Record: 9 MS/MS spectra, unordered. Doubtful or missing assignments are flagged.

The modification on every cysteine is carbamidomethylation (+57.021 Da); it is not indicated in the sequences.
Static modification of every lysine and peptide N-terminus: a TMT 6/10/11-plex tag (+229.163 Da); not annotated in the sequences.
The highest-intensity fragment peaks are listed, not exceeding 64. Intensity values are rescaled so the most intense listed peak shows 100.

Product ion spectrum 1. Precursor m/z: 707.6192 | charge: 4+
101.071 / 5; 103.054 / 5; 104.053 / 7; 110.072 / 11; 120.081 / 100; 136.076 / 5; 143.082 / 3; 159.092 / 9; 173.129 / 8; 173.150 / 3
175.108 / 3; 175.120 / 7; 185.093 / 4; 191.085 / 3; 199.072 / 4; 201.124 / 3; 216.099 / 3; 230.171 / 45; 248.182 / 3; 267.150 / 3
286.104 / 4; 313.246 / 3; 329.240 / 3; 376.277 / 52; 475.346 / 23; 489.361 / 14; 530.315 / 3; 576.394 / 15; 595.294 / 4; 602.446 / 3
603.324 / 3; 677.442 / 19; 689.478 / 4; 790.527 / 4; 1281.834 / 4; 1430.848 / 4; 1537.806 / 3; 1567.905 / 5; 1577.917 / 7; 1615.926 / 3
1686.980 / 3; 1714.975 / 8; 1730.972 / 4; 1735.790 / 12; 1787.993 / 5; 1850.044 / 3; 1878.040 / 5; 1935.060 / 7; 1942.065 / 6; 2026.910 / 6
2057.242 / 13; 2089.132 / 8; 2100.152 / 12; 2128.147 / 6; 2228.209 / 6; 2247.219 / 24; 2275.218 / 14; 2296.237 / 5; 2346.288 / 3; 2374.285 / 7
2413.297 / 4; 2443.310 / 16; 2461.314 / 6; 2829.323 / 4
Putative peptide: SGQEQIEDRDTMDFSGLSLIK [tentative]
Measured neutral mass: 2826.448 Da
Matched peaks:
120.08  imm F
376.28  y1
230.17  tag ion
489.36  y2
104.05  imm M
101.07  imm Q
689.48  y4
602.45  y3
1537.81  y12-18

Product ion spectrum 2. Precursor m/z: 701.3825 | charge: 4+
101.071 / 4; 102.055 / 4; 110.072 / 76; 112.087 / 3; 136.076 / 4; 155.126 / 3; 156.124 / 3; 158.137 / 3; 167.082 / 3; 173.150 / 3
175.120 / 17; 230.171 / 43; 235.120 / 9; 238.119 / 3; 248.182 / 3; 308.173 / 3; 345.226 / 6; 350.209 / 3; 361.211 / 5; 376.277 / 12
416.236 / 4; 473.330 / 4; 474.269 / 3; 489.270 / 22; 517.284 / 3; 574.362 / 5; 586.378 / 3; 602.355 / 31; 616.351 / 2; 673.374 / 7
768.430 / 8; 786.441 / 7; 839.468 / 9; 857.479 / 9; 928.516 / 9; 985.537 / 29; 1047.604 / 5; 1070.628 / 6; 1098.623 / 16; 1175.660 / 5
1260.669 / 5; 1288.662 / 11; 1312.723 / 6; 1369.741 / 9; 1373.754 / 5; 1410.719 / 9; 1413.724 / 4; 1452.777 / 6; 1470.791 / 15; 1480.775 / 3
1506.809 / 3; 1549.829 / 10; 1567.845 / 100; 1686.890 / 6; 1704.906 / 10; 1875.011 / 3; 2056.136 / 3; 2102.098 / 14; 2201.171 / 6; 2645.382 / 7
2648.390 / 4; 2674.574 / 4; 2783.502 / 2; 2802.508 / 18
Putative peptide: MQLPSAAGLHPTGHQSKEELGR [confident]
Elemental formula: C115[13C]8H202N34[15N]2O36S
Monoisotopic mass: 2801.5012 Da
Intensity explained: 79%
Protein's organism: Homo sapiens
Measured neutral mass: 2801.501 Da
Matched peaks:
1567.85  y12
110.07  imm H
230.17  tag ion
602.36  b3
985.54  b8
489.27  b2
2802.51  p
175.12  y1
1098.62  b9
1470.79  y11
1549.83  y12-18
1704.91  y13
1369.74  y10
235.12  int HP
928.52  b7
857.48  b6
839.47  b6-18
768.43  b5-18
786.44  b5
1312.72  y9
345.23  y3
1452.78  y11-18
1070.63  a9
1686.89  y13-18
2201.17  y19
1175.66  y8
361.21  b1
1047.60  y7
574.36  a3
101.07  imm Q
102.06  imm E
1875.01  y15
474.27  y4
308.17  int GLH
112.09  imm R-17
616.35  int KEE

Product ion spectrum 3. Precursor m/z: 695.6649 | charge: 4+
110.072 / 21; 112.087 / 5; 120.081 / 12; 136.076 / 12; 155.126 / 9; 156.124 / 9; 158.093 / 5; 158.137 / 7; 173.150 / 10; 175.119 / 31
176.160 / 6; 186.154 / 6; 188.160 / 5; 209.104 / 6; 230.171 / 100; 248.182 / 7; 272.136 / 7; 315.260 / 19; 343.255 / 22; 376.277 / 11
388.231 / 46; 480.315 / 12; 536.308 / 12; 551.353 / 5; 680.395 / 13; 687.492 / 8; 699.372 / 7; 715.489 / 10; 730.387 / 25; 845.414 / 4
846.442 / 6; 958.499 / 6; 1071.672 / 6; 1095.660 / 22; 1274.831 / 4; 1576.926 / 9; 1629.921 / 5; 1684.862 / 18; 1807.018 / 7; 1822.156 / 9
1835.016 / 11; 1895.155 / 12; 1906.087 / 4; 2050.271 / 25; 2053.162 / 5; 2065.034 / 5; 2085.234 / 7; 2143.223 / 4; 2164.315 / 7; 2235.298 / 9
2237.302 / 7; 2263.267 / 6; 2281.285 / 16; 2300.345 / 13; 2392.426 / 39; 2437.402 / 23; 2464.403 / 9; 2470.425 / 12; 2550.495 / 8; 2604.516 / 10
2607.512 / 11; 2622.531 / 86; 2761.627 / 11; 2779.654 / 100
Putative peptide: IHAEIKNSLKIDNLDVNR [confident]
Elemental formula: C114[13C]12H214N31[15N]3O35
Monoisotopic mass: 2778.6324 Da
Intensity explained: 55%
Protein's organism: Homo sapiens
Measured neutral mass: 2778.630 Da
Matched peaks:
230.17  tag ion
2779.65  p
388.23  y3
2392.43  b15
175.12  y1
730.39  y6
2050.27  b12
2437.40  y17
343.26  b1
110.07  imm H
315.26  a1
2300.35  y16
680.40  b4
480.32  b2
1822.16  b10
272.14  y2-17
2164.32  b13
958.50  y8
112.09  imm R-17
551.35  b3
1629.92  y12
158.09  y1-17
845.41  y7

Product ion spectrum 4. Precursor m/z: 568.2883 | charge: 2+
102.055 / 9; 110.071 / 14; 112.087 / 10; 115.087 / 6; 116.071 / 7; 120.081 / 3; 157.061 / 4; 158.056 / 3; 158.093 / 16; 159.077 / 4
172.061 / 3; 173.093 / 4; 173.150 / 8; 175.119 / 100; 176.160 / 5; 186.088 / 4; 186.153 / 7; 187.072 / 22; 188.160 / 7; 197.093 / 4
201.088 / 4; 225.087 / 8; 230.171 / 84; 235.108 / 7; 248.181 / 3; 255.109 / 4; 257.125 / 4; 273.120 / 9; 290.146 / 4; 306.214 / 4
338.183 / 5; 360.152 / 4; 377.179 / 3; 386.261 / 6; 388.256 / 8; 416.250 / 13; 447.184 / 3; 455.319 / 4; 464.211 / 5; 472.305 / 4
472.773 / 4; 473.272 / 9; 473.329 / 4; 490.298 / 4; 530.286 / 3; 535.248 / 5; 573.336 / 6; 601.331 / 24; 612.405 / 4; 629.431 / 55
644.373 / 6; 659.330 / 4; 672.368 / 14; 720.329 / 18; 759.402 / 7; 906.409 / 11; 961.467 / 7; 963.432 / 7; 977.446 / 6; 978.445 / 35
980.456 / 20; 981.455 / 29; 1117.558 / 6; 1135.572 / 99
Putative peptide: WGQASSDR [confident]
Elemental formula: C45[13C]4H75N14[15N]O16
Monoisotopic mass: 1134.5621 Da
Intensity explained: 56%
Protein's organism: Homo sapiens
Measured neutral mass: 1134.562 Da
Matched peaks:
175.12  y1
1135.57  p
230.17  tag ion
601.33  b3
720.33  y7
158.09  y1-17
672.37  b4
416.25  b1
112.09  imm R-17
473.27  b2
273.12  y2-17
388.26  a1
961.47  b7
759.40  b5
573.34  a3
644.37  a4
535.25  y5
464.21  y4
360.15  y3-17
290.15  y2
257.13  int GQA
447.18  y4-17
377.18  y3

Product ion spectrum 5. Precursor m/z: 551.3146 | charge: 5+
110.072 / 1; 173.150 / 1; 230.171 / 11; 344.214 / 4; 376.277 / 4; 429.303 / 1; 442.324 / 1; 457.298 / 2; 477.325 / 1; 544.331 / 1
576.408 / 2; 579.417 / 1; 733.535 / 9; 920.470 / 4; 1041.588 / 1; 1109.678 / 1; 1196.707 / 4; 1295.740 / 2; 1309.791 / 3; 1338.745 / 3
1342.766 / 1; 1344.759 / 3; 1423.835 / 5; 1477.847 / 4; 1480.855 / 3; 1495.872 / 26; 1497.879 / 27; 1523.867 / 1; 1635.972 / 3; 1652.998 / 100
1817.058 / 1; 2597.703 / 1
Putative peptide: IVIGYQSHADTATKSGSTTK [tentative]
Measured neutral mass: 2751.537 Da
Matched peaks:
230.17  tag ion
376.28  y1
442.32  b2
110.07  imm H
477.33  y2

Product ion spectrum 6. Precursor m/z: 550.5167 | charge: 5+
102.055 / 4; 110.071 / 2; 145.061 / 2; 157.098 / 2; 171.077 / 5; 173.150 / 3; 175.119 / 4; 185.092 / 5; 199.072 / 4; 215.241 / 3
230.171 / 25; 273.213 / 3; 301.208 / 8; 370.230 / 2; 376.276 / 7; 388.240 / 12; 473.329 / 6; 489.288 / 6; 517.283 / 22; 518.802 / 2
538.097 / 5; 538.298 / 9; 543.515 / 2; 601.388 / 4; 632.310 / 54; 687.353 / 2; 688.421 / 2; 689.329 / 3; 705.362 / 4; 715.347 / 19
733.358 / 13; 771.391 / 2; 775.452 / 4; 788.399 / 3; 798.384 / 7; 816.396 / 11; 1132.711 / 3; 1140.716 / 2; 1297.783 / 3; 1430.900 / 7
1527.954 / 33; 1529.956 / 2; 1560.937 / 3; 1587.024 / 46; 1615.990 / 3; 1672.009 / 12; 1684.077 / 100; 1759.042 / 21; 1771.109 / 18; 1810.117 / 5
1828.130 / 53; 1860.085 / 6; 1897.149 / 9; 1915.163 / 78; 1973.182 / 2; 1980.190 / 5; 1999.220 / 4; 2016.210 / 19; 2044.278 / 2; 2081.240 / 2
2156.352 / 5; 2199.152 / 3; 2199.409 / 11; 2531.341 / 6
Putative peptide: ASEDTTSGSPPKKSSAGPK [confident]
Elemental formula: C107[13C]16H206N26[15N]4O39
Monoisotopic mass: 2747.5477 Da
Intensity explained: 74%
Protein's organism: Homo sapiens
Measured neutral mass: 2747.547 Da
Matched peaks:
1684.08  y10
1915.16  y13
632.31  b4
1828.13  y12
1587.02  y9
230.17  tag ion
517.28  b3
2016.21  y14
715.35  b5-18
1771.11  y11
733.36  b5
388.24  b2
816.40  b6-18
1897.15  y13-18
301.21  b1
376.28  y1
489.29  a3
473.33  y2
1810.12  y12-18
185.09  int SP
601.39  y4
775.45  y6
102.06  imm E
705.36  a5
273.21  a1
1132.71  y7
370.23  b2-18
688.42  y5
157.10  int SP-28
145.06  int SG

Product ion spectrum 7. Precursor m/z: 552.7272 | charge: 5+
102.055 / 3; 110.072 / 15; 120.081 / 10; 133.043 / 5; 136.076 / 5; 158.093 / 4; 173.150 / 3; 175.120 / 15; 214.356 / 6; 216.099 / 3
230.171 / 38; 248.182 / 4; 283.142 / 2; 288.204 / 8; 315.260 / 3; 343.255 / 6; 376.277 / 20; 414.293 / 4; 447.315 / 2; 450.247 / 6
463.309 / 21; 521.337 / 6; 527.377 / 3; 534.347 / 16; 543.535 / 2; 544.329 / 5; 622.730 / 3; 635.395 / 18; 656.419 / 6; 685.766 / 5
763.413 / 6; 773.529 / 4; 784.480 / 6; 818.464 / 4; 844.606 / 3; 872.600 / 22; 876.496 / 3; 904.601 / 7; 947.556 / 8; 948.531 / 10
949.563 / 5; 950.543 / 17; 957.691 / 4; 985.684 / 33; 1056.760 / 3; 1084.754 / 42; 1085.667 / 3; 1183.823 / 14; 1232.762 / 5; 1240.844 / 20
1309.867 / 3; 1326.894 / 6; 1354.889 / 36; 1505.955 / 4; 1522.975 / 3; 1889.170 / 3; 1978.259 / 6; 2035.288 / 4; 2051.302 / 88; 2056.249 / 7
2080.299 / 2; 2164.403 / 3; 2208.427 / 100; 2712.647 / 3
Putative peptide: SVKVIVVGNPANTNCLTASK [confident]
Elemental formula: C112[13C]12H214N29[15N]3O35S
Monoisotopic mass: 2758.5984 Da
Intensity explained: 43%
Protein's organism: Homo sapiens
Measured neutral mass: 2758.600 Da
Matched peaks:
1084.75  b6
230.17  tag ion
1354.89  b9
985.68  b5
872.60  b4
463.31  y2
376.28  y1
1240.84  b8
635.40  y4
534.35  y3
1183.82  b7
1326.89  a9
133.04  imm C(cam)
773.53  b3
1505.96  b11-17
957.69  a5
844.61  a4
1056.76  a6
1522.98  b11
283.14  int NPA

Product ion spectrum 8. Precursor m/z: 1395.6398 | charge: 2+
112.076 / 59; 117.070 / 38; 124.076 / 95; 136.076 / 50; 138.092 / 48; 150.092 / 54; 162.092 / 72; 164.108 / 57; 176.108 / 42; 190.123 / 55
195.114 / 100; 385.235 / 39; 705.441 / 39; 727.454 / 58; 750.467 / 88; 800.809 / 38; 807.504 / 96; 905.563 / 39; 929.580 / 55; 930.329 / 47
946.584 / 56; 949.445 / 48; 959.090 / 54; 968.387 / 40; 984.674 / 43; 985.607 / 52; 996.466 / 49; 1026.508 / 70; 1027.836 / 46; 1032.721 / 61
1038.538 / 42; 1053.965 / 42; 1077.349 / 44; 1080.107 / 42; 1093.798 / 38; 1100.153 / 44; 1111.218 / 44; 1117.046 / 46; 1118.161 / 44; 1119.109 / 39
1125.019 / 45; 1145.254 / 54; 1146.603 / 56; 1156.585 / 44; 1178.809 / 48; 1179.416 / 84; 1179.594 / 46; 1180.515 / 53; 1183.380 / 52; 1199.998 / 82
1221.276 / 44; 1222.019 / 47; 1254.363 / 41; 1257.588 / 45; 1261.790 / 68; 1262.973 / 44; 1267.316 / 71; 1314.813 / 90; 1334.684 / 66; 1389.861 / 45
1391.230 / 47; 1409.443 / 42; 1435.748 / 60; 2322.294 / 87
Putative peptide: ADHAHCCVEM[Oxidation]GMDMIEAISLVR [tentative]; or ADHAHCCVEMGMDM[Oxidation]IEAISLVR [doubtful]; or ADHAHCCVEMGM[Oxidation]DMIEAISLVR [doubtful]
The doubt is over which residue is modified.
Measured neutral mass: 2789.265 Da
Matched peaks, assuming the first:
1334.68  y12
1146.60  y10
1180.52  b8

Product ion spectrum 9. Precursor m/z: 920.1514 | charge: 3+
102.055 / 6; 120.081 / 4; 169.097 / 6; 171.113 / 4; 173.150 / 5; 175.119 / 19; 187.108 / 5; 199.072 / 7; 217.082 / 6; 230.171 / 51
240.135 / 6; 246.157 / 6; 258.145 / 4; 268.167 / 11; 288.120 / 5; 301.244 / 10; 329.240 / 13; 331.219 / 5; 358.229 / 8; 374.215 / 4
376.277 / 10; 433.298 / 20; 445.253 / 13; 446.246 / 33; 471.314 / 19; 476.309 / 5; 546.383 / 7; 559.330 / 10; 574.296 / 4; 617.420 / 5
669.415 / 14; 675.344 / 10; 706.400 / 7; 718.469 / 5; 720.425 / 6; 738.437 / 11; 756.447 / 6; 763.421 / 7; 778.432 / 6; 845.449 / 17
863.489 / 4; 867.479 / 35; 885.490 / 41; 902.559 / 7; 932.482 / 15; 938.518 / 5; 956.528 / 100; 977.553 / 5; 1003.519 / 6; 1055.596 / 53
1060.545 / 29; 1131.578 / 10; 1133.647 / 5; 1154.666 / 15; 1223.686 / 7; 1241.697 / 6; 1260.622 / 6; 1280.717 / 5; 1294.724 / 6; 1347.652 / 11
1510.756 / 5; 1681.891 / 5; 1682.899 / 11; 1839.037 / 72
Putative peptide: QLPTSEAVVSAVSEAGASGITEAQAR [confident]
Elemental formula: C113[13C]4H197N32[15N]O43
Monoisotopic mass: 2757.4348 Da
Intensity explained: 67%
Protein's organism: Homo sapiens
Measured neutral mass: 2757.432 Da
Matched peaks:
956.53  b7
1055.60  b8
230.17  tag ion
885.49  b6
867.48  b6-18
1060.55  y11
471.31  b2
175.12  y1
845.45  y8
1154.67  b9
932.48  y9
669.42  b4
445.25  y4
1347.65  y14
738.44  b5-18
1131.58  y12
675.34  y6
358.23  b1
1223.69  b10-18
199.07  int SE-18
246.16  y2
1003.52  y10
756.45  b5
1241.70  b10
217.08  int SE
1294.72  b11-18
102.06  imm E
1260.62  y13
240.14  int VSA-18
169.10  int VS-18
187.11  int VS
1681.89  b15-17
288.12  int SEA
938.52  b7-18
374.22  y3
171.11  int AV
574.30  y5
258.15  int VSA

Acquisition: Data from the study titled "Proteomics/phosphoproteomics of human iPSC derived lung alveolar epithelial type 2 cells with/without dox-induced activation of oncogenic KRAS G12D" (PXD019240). The sample material stems from Homo sapiens. Digest: trypsin. Data acquired on Q Exactive HF-X. Fragments with a clear isotope pattern were recalculated as singly charged ions.